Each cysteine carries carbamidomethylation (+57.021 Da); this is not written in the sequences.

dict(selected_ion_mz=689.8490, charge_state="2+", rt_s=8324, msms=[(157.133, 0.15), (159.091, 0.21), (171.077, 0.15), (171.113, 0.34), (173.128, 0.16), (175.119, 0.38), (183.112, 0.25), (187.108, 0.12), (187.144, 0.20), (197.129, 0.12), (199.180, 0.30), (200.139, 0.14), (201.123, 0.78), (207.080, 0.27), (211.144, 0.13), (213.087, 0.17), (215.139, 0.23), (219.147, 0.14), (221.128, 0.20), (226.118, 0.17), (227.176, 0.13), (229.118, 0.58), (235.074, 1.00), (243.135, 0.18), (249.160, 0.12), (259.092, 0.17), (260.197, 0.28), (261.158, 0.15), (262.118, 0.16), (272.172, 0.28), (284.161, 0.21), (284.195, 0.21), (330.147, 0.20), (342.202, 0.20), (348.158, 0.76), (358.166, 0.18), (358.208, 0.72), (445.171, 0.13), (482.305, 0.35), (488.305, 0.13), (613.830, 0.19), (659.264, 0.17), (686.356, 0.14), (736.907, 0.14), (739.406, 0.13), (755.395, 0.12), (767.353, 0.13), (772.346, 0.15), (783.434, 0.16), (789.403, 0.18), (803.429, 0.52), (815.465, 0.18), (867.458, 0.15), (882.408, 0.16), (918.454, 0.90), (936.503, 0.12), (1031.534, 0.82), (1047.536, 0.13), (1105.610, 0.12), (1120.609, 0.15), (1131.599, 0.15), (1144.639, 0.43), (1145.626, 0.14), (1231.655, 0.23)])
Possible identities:
1) M(+15.99)SLLDWEEVLK	confident
Elemental formula: C62H99N13O20S | Theoretical neutral mass: 1377.6850 Da | Mass error: -1.1 ppm | Matched intensity: 37% | Backbone bonds with an ion: 7 of 10 | Protein: 3-oxoacyl-[acyl-carrier-protein] reductase FabG (fabG, O67610) | Measured neutral mass: 1377.683 Da | Stretches of unproven order: W6-E7, E8-V9, L10-K11
Peak labels: 260.197 -> y2, 488.305 -> y4, 803.429 -> y6, 918.454 -> y7, 1031.534 -> y8, 1231.655 -> y10, 235.074 -> b2, 348.158 -> b3, 171.077 -> b2-CH4SO, 284.161 -> b3-CH4SO, 330.147 -> b3-H2O, 207.080 -> a2, 342.202 -> internal-LLD, 445.171 -> internal-WEE, 159.091 -> imm. W

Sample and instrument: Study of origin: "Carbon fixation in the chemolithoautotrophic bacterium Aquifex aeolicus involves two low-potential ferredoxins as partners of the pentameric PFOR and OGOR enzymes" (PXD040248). The sample under study is from Aquifex aeolicus. enzyme=trypsin. Acquisition details: instrument Q Exactive, fragmentation HCD.